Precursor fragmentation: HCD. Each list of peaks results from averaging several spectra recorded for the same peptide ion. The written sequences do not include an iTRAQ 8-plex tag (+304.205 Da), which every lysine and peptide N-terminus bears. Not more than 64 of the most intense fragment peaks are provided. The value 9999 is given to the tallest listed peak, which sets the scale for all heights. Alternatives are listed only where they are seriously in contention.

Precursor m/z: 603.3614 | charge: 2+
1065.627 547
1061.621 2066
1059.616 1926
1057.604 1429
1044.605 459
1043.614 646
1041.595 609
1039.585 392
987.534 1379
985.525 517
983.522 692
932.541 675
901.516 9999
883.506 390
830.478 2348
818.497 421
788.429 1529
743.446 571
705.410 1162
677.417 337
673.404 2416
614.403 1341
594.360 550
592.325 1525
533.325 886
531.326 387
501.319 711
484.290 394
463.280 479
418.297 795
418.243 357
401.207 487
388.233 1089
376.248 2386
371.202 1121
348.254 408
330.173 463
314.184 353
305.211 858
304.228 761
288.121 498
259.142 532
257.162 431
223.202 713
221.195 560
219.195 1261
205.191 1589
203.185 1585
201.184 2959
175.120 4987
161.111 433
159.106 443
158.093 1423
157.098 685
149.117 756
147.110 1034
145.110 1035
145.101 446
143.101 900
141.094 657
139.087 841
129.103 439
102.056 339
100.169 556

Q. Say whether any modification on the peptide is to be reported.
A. Negative.

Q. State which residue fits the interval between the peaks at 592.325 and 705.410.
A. A gap of 113.085 fits leucine or isoleucine (L/I), residue mass 113.084.

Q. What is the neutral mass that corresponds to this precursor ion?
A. The value is 1204.708 Da, the product of (m/z − 1.00728) and 2.

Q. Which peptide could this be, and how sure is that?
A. ASELLGGVR (99%)

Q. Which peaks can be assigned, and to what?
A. [(175.12, "y(1)"), (388.23, "y(4)"), (501.32, "y(5)"), (614.40, "y(6)"), (743.45, "y(7)"), (830.48, "y(8)"), (376.25, "b(1)"), (463.28, "b(2)"), (592.33, "b(3)"), (705.41, "b(4)"), (818.50, "b(5)"), (932.54, "b(7)"), (158.09, "y(1)-NH3"), (257.16, "y(2)-NH3"), (314.18, "y(3)-NH3"), (371.20, "y(4)-NH3"), (484.29, "y(5)-NH3"), (348.25, "a(1)"), (677.42, "a(4)"), (594.36, "precursor-H2O++"), (330.17, "internal SEL"), (102.06, "Imm-E"), (305.21, "whole tag")]

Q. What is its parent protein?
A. Fumarate hydratase class II (fumC, P05042), residues 114 to 122.

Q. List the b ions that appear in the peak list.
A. b1, b2, b3, b4, b5 and b7.

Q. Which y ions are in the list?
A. y1, y4, y5, y6, y7 and y8.